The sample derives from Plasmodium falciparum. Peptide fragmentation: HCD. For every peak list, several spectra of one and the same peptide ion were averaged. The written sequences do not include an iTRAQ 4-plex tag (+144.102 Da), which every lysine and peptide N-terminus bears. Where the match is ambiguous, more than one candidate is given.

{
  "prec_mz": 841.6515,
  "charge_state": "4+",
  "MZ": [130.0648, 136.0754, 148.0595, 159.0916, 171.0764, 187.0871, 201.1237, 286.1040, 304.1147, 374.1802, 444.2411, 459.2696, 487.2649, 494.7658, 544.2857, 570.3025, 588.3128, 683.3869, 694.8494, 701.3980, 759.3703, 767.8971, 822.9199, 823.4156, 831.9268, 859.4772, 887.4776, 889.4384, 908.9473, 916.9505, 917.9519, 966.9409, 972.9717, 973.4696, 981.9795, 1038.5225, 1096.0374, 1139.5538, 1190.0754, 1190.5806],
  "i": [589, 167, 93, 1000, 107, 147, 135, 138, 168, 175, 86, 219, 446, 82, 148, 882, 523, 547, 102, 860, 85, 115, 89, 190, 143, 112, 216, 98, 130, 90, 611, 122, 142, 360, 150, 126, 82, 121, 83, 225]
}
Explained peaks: 148.06 y1, 966.94 y14++, 374.18 b2, 487.26 b3, 588.31 b4, 701.40 b5, 887.48 b6, 1190.58 b9, 767.90 y11-H3PO4++, 831.93 y12-H3PO4++, 889.44 y13-H3PO4++, 917.95 y14-H3PO4++, 981.98 y15-H3PO4++, 1038.52 y16-H3PO4++, 1096.04 y17-H3PO4++, 1139.55 y18-H3PO4++, 1190.08 y19-H3PO4++, 570.30 b4-H2O, 683.39 b5-H2O, 459.27 a3, 859.48 a6, 286.10 internal TSD-H2O, 304.11 internal TSD, 159.09 imm(W)
Likeliest peptide: DNLTLWTSDLQGDQTEEKS[+79.9663]KDEGLE
Est. probability: 60%
Lower-ranked matches: DNLTLWTSDLQGDQT[+79.9663]EEKSKDEGLE 40%
The doubt is over which residue is modified.
Protein: 14-3-3 protein I (14-3-3I, C0H4V6)